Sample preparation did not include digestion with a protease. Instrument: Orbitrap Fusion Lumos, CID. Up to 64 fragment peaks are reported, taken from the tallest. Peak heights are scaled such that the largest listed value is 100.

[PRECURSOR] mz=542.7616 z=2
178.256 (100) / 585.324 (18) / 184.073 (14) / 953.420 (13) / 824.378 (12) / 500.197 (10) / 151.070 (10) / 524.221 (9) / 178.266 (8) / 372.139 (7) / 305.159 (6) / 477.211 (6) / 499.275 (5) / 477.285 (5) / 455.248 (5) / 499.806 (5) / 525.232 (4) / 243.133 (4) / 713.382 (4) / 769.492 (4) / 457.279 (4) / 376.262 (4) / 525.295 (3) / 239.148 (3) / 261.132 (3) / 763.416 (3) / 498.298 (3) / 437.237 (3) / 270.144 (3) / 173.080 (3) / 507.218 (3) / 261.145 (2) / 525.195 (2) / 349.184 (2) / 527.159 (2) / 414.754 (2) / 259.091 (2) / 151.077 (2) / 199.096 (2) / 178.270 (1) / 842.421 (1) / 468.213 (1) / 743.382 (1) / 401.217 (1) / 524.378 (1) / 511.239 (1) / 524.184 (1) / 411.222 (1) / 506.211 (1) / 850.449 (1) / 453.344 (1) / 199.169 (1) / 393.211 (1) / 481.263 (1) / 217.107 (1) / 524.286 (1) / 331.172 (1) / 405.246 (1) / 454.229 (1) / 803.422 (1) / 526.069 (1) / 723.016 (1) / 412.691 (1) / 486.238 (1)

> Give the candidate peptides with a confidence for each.
* (ac)-AEEQPQVEL [99%]

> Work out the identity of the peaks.
243.133	y2-H2O
261.145	y2
372.139	b3
454.229	int PQVE
500.197	b4
585.324	y5
713.382	y6
824.378	b7
842.421	y7
953.420	b8

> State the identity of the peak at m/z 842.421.
The peak at m/z 842.421 is y7: the last 7 residues (EQPQVEL), charge 1+.

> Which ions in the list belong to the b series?
b3, b4, b7 and b8.